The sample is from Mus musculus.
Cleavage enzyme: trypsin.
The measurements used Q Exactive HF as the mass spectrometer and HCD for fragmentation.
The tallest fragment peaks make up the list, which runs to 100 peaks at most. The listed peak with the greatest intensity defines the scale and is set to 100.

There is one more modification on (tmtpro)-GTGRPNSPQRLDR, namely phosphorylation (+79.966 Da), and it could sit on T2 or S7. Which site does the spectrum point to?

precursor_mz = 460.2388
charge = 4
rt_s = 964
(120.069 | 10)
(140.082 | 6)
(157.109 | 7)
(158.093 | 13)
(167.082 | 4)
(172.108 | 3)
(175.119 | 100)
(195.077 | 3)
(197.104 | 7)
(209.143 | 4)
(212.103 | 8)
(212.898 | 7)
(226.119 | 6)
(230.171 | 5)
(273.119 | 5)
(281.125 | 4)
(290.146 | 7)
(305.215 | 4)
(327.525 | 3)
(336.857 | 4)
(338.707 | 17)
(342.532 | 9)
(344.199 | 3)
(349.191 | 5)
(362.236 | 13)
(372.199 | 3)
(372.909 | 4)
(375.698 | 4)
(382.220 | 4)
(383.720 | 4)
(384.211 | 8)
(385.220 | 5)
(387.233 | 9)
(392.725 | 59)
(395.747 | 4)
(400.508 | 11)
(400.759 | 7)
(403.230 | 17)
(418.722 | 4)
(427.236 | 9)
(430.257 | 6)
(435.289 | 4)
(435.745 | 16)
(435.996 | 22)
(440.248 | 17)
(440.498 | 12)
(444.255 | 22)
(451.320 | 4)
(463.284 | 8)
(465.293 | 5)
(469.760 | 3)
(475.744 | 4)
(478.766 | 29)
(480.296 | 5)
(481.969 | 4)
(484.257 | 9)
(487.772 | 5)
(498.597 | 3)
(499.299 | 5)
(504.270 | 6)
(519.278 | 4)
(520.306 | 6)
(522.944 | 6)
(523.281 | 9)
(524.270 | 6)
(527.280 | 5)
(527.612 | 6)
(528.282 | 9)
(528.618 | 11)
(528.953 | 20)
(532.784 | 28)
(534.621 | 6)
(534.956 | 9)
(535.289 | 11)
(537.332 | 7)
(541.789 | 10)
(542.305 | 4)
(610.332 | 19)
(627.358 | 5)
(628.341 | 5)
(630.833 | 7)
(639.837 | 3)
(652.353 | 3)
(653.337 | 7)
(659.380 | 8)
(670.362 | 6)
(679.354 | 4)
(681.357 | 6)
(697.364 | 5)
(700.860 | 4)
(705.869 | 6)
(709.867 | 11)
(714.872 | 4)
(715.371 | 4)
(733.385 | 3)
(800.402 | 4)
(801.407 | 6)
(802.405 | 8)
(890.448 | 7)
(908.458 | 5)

(tmtpro)-GTGRPNS(ph)PQRLDR, modified at S7. The fragment evidence, b4²⁺ at 338.707, b5²⁺ at 387.233 and b6²⁺ at 444.255, agrees with S7 but not with T2.

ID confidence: confident, 99%
Annotation: 175.119: y1; 392.725: y6²⁺; 478.766: b7-H3PO4²⁺; 532.784: y9-H3PO4²⁺; 444.255: b6²⁺; 435.996: prec-H3PO4⁴⁺ iso1; 610.332: int(PQRLD); 403.230: y3; 338.707: b4²⁺; 435.745: prec-H3PO4⁴⁺; 362.236: b1; 158.093: y1-NH3; 484.257: y8-H3PO4²⁺; 427.236: y7-H3PO4²⁺; 387.233: b5²⁺; 384.211: y6-NH3²⁺; 463.284: b2; 212.103: int(PN); 659.380: b4-NH3; 290.146: y2; 157.109: y1-H2O; 226.119: int(PQ); 670.362: y5-NH3; 520.306: b3; 385.220: y3-H2O; 273.119: y2-NH3; 382.220: int(PQR); 542.305: y4-NH3; 383.720: y6-H2O²⁺; 305.215: cleaved tag; 435.289: a2; 344.199: y5²⁺